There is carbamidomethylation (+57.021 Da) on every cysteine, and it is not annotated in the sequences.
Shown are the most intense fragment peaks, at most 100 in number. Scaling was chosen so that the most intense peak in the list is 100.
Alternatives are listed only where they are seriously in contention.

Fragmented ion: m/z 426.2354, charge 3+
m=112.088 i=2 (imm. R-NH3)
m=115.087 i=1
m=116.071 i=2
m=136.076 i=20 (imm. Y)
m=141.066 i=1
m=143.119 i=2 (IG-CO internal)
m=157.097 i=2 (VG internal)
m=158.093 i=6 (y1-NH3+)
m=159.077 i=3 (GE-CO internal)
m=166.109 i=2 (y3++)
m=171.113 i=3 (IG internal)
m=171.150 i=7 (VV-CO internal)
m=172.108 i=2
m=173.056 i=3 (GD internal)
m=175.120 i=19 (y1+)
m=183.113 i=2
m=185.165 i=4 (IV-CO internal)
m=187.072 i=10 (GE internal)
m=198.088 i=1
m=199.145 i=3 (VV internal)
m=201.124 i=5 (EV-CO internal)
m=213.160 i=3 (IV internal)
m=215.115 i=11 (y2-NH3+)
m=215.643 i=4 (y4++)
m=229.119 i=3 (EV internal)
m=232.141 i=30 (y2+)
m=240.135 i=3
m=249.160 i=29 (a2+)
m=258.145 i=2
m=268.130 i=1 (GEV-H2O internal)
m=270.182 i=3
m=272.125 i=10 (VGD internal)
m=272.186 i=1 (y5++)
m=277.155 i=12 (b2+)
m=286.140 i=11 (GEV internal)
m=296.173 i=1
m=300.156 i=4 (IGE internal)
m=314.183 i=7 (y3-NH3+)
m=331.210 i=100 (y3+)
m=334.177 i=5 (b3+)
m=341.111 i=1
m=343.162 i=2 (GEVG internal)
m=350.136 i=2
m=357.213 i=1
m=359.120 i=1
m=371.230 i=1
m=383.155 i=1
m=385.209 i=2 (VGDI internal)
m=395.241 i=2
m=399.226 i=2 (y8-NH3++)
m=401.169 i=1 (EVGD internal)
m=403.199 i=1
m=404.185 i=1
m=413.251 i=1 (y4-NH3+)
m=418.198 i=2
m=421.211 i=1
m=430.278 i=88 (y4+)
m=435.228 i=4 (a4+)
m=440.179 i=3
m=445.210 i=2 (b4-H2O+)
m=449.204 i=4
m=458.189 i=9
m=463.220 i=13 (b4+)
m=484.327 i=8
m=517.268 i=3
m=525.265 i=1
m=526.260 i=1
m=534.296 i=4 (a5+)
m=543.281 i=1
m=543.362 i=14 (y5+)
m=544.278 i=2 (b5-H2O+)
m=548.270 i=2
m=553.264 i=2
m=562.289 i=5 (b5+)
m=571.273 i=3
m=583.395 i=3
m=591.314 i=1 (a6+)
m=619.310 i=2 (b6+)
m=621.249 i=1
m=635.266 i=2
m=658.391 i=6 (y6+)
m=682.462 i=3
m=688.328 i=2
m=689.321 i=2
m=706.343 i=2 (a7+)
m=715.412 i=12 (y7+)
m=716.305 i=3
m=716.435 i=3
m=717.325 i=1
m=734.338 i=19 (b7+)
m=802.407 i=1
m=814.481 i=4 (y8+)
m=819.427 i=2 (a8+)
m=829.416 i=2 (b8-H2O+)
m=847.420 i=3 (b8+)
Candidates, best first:
* YIGEVGDIVVGR (prob. 0.99)
Modified residues: none; Calculated mass: 1275.6823 Da; Precursor error: +1.6 ppm; From protein: Exosome complex component RRP4 (EXOSC2, Q13868); Protein positions: 76-87; Species: Homo sapiens

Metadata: Source organism: Homo sapiens. Protease used: trypsin. Spectra were acquired by HCD fragmentation.